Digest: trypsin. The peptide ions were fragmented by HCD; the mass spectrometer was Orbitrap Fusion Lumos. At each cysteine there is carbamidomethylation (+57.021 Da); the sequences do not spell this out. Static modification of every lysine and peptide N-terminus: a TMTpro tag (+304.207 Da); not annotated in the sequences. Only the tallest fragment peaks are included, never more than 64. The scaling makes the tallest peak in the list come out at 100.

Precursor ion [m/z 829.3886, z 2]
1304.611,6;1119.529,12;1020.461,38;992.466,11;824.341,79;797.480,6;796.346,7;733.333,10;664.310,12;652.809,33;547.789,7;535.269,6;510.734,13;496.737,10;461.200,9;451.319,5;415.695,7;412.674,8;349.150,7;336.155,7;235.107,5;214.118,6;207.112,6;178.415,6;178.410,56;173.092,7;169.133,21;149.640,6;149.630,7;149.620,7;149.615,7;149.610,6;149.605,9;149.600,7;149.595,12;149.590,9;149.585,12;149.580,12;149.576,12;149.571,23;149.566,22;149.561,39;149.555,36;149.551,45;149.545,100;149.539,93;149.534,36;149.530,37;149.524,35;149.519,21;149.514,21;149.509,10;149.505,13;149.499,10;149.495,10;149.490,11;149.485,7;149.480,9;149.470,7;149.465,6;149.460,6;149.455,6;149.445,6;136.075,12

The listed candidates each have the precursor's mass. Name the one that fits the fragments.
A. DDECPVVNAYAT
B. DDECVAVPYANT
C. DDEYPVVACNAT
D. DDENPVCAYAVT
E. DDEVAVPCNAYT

Which one? A, DDECPVVNAYAT. Matched b and y ions by option: 6 for A, 3 for B, 2 for C, 2 for D and 3 for E.

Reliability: 0.99
Identified fragments:
b2 535.269
b3 664.310
b4 824.341
b6 1020.461
b7 1119.529
b9 1304.611
y2-18 173.092
y3-18 336.155
a4 796.346
a6 992.466
imm. Y 136.075